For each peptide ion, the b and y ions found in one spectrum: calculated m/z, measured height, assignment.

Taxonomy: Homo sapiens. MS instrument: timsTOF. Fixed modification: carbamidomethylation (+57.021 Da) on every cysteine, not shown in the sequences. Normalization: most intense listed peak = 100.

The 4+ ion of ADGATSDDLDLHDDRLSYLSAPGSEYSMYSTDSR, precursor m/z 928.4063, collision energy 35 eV
377.178/94 <y3+>
416.178/47 <b5+>
478.226/45 <y4+>
555.232/84 <y9++>
565.258/100 <y5+>
728.321/29 <y6+>
740.306/72 <y13++>
775.825/58 <y14++>
859.361/34 <y7+>
946.393/30 <y8+>
1109.457/32 <y9+>
1116.506/16 <b21++>
1301.581/49 <b25++>
1382.553/8 <y12+>

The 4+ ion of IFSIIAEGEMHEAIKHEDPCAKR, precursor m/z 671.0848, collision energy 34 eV
348.192/40 <b3+>
461.276/81 <b4+>
570.783/60 <y9++>
627.325/28 <y10++>
631.334/81 <y5+>
662.843/74 <y11++>
746.361/29 <y6+>
795.894/8 <y13++>
831.461/51 <b8+>
835.435/22 <b15++>
954.446/50 <y16++>
1018.967/72 <y17++>
1054.486/59 <y18++>
1111.028/100 <y19++>

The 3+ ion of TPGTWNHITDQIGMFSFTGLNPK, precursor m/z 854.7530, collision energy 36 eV
244.166/49 <y2+>
357.177/37 <b4+>
358.208/42 <y3+>
471.293/33 <y4+>
504.749/32 <b9++>
505.769/25 <y9++>
528.314/12 <y5+>
543.256/47 <b5+>
562.262/54 <b10++>
571.289/43 <y10++>
599.800/30 <y11++>
626.291/45 <b11++>
629.362/91 <y6+>
656.342/29 <y12++>
682.833/61 <b12++>
711.344/100 <b13++>
776.430/71 <y7+>
776.864/40 <b14++>
777.885/46 <y14++>
794.358/38 <b7+>
850.398/35 <b15++>
863.462/27 <y8+>
893.914/35 <b16++>
907.442/31 <b8+>
953.480/29 <y17++>
1010.501/32 <y18++>
1010.531/17 <y9+>
1017.973/57 <b18++>
1103.025/55 <b20++>
1103.541/36 <y19++>
1123.517/45 <b10+>
1141.571/5 <y10+>
1160.047/14 <b21++>
1182.576/41 <y21++>
1198.593/74 <y11+>
1231.102/33 <y22++>
1251.575/31 <b11+>
1364.659/27 <b12+>
1421.681/27 <b13+>

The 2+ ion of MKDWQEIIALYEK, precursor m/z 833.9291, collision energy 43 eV
260.143/78 <b2+>
375.170/88 <b3+>
439.219/56 <y3+>
552.303/100 <y4+>
561.249/84 <b4+>
623.340/74 <y5+>
736.424/47 <y6+>
818.350/8 <b6+>
849.508/21 <y7+>
931.434/64 <b7+>
978.551/41 <y8+>
1106.609/65 <y9+>
1115.555/82 <b9+>
1407.715/45 <y11+>

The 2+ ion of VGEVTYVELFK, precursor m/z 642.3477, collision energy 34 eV
286.140/70 <b3+>
407.265/100 <y3+>
536.308/79 <y4+>
635.376/35 <y5+>
899.487/53 <y7+>
1184.620/31 <y10+>

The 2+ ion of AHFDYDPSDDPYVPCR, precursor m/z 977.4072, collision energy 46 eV
356.172/30 <b3+>
432.202/100 <y3+>
471.199/52 <b4+>
634.262/30 <b5+>
749.289/32 <b6+>
791.387/14 <y6+>
906.414/47 <y7+>
1205.526/32 <y10+>
1320.552/12 <y11+>

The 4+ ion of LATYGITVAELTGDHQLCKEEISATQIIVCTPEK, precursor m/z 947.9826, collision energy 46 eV
286.176/88 <b3+>
373.208/37 <y3+>
474.256/94 <y4+>
506.261/62 <b5+>
634.286/47 <y5+>
733.355/64 <y6+>
819.461/54 <b8+>
846.439/99 <y7+>
959.523/39 <y8+>
1101.049/100 <b20++>
1188.629/87 <y10+>
1346.698/53 <y12+>
1385.691/25 <y24++>
1415.700/56 <b26++>

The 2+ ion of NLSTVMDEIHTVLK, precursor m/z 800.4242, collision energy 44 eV
228.134/38 <b2+>
260.197/25 <y2+>
315.166/36 <b3+>
359.265/26 <y3+>
416.214/57 <b4+>
460.313/37 <y4+>
515.282/19 <b5+>
597.372/100 <y5+>
646.323/21 <b6+>
710.456/28 <y6+>
761.350/25 <b7+>
839.499/29 <y7+>
890.392/20 <b8+>
954.525/70 <y8+>
1003.477/17 <b9+>
1085.566/53 <y9+>
1184.634/22 <y10+>
1241.583/21 <b11+>
1285.682/38 <y11+>
1372.714/20 <y12+>

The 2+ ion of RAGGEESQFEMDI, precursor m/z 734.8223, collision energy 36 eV
378.169/72 <y3+>
471.231/63 <b5+>
600.274/43 <b6+>
654.280/56 <y5+>
687.306/100 <b7+>
782.339/44 <y6+>
815.364/17 <b8+>
962.433/26 <b9+>
1091.475/78 <b10+>
1184.478/21 <y10+>

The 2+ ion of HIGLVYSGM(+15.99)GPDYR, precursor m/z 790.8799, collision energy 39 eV
308.172/73 <b3+>
338.182/73 <y2+>
421.256/31 <b4+>
453.209/56 <y3+>
520.324/52 <b5+>
550.262/100 <y4+>
607.283/39 <y5+>
683.388/72 <b6+>
754.319/60 <y6+>
770.420/46 <b7+>
811.340/60 <y7+>
827.441/49 <b8+>
898.372/84 <y8+>
1031.498/49 <b10+>
1061.436/24 <y9+>
1330.610/69 <y12+>
1406.641/73 <b13+>

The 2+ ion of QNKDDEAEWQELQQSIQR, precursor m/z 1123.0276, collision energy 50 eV
416.262/44 <y3+>
601.258/71 <b5+>
631.352/100 <y5+>
759.411/51 <y6+>
872.495/31 <y7+>
930.380/55 <b8+>
1001.537/57 <y8+>
1116.459/24 <b9+>
1129.596/26 <y9+>
1244.518/55 <b10+>
1315.675/54 <y10+>
1373.560/11 <b11+>

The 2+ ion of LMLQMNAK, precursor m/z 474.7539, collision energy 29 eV
332.193/33 <y3+>
463.233/53 <y4+>
591.292/58 <y5+>
704.376/100 <y6+>
731.358/21 <b6+>
802.395/23 <b7+>
835.416/80 <y7+>

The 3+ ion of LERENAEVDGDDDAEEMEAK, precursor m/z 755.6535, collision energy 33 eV
471.238/69 <b8++>
478.233/100 <y4+>
528.278/65 <b4+>
528.751/57 <b9++>
605.232/72 <y11++>
607.276/42 <y5+>
614.776/37 <b11++>
642.321/17 <b5+>
662.746/20 <y12++>
672.289/95 <b12++>
712.280/92 <y13++>
713.358/19 <b6+>
729.803/21 <b13++>
736.318/43 <y6+>
807.355/46 <y7+>
842.400/93 <b7+>
894.364/76 <b16++>
922.382/27 <y8+>
941.469/72 <b8+>
959.884/57 <b17++>
1037.409/20 <y9+>
1056.496/54 <b9+>
1113.517/34 <b10+>
1152.436/31 <y10+>
1209.458/35 <y11+>
1228.544/33 <b11+>
1324.484/43 <y12+>
1423.553/7 <y13+>

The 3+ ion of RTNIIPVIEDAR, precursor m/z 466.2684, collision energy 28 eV
361.183/77 <y3+>
372.199/27 <b3+>
400.219/39 <y7++>
485.283/100 <b4+>
490.226/49 <y4+>
570.325/5 <y10++>
576.325/30 <b10++>
598.367/48 <b5+>
603.310/41 <y5+>
702.378/55 <y6+>
794.488/24 <b7+>
799.431/93 <y7+>
907.572/25 <b8+>